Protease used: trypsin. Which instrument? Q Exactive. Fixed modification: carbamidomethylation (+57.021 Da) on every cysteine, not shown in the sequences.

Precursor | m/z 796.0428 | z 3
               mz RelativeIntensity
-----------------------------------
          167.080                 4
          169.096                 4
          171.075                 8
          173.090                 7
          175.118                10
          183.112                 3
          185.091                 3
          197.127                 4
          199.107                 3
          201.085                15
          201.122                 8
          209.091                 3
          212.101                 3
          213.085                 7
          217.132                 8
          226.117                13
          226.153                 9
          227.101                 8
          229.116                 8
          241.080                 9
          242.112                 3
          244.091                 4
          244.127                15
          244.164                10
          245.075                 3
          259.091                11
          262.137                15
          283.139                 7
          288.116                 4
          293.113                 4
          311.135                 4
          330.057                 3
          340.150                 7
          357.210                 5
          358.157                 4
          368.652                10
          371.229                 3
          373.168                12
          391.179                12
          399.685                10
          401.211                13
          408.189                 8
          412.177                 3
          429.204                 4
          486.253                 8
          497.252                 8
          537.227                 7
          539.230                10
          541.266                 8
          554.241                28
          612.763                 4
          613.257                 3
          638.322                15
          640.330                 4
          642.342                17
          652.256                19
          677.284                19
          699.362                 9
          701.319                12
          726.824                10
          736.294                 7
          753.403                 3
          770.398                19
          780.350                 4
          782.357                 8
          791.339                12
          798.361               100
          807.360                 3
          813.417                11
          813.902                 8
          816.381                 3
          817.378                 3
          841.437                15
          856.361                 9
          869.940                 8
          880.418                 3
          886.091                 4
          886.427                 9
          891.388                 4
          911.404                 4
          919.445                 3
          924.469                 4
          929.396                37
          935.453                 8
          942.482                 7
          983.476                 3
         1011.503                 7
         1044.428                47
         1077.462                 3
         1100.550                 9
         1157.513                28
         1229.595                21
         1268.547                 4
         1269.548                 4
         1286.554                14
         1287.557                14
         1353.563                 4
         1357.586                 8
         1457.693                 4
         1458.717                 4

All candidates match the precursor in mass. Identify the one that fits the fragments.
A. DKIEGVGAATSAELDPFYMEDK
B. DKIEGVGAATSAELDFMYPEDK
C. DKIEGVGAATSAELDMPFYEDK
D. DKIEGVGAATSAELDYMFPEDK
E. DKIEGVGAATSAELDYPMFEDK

Answer: C

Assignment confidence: very strong, 99%
Ion assignments:
| m/z | ion |
|---|---|
| 262.14 | y2 |
| 391.18 | y3 |
| 554.24 | y4 |
| 798.36 | y6 |
| 399.69 | y6^2+ |
| 929.40 | y7 |
| 1044.43 | y8 |
| 1157.51 | y9 |
| 1286.55 | y10 |
| 1357.59 | y11 |
| 244.13 | b2 |
| 357.21 | b3 |
| 486.25 | b4 |
| 642.34 | b6 |
| 699.36 | b7 |
| 770.40 | b8 |
| 841.44 | b9 |
| 942.48 | b10 |
| 1100.55 | b12 |
| 1229.60 | b13 |
| 1457.69 | b15 |
| 373.17 | y3-H2O |
| 780.35 | y6-H2O |
| 1268.55 | y10-H2O |
| 226.12 | b2-H2O |
| 227.10 | b2-NH3 |
| 924.47 | b10-H2O |
| 1011.50 | b11-H2O |
| 173.09 | AT internal |
| 201.09 | AE internal |
| 201.12 | LD-CO internal |
| 229.12 | LD internal |
| 245.08 | ED internal |
| 288.12 | SAE internal |
| 293.11 | YE internal |
| 311.14 | FY internal |
| 340.15 | ELD-H2O internal |
| 358.16 | ELD internal |
| 371.23 | KIE internal |
| 408.19 | PFY internal |
| 537.23 | PFYE internal |
| 539.23 | MPFY internal |
| 652.26 | PFYED internal |
| 1269.55 | y10-H2O isotope |
| 1287.56 | y10 isotope |